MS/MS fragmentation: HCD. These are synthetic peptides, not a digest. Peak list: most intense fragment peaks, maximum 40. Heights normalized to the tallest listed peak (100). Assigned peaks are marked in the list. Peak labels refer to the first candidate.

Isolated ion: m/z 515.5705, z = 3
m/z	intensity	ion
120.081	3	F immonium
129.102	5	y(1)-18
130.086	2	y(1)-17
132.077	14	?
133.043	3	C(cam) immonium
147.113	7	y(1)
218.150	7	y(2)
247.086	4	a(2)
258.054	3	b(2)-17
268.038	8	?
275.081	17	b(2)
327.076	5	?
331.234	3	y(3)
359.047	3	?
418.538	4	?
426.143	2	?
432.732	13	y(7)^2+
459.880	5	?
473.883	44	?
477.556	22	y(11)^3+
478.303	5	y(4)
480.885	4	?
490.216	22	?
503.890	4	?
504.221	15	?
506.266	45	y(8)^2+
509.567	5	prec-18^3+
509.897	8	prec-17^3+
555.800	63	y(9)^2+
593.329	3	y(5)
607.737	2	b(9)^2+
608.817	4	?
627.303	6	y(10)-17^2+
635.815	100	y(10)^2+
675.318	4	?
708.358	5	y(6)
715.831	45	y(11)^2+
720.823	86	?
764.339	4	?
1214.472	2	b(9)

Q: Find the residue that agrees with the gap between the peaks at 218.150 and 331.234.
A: Taking the difference yields 113.084, in agreement with leucine or isoleucine (L/I), residue mass 113.084.

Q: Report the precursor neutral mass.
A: With 1.00728 as the proton mass, (m/z − 1.00728) × 3 = 1543.690 Da.

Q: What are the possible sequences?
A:
* NC[Carbamidomethyl]C[Carbamidomethyl]VFRDDFIAK 0.99